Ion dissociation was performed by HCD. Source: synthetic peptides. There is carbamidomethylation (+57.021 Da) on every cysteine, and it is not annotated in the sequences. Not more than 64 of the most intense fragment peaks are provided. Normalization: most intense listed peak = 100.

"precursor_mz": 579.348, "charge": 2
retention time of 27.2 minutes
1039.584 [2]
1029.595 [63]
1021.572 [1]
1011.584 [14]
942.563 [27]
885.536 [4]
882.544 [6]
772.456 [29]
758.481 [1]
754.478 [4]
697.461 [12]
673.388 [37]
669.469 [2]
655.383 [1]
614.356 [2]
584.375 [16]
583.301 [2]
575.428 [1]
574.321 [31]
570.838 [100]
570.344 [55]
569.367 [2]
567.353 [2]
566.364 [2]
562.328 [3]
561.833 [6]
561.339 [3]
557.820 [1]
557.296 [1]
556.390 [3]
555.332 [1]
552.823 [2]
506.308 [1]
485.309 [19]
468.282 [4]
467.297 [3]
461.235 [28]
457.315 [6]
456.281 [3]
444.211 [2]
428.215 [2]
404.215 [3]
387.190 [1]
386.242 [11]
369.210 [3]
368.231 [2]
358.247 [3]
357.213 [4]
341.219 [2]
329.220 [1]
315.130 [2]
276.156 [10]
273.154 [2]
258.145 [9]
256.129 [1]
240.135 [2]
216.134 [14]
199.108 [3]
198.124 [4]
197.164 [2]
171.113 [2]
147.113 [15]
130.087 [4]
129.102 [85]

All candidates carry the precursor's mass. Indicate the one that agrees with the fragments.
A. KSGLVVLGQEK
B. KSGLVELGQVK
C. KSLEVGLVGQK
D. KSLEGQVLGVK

Result: A, KSGLVVLGQEK. How many b and y ions does each candidate match? 19 for A, 12 for B, 7 for C and 7 for D.

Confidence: confident, 99%
Peak labels:
y1-H2O: 129.102
y1-NH3: 130.087
y1: 147.113
internal-GL: 171.113
b2-H2O: 198.124
b2-NH3: 199.108
b2: 216.134
b3-NH3: 256.129
y2-H2O: 258.145
b3: 273.154
y2: 276.156
internal-GQE: 315.130
internal-SGLV: 357.213
a4: 358.247
b4-H2O: 368.231
b4-NH3: 369.210
b4: 386.242
y3-NH3: 387.190
y3: 404.215
internal-LGQE: 428.215
y4-NH3: 444.211
a5: 457.315
y4: 461.235
b5-H2O: 467.297
b5-NH3: 468.282
b5: 485.309
y5-NH3: 557.296
b6-H2O: 566.364
b6-NH3: 567.353
p-H2O++: 570.344
p-NH3++: 570.838
y5: 574.321
b6: 584.375
y6-H2O: 655.383
a7: 669.469
y6: 673.388
b7: 697.461
b8: 754.478
y7: 772.456
b9: 882.544
y8: 885.536
y9: 942.563
b10: 1011.584
y10: 1029.595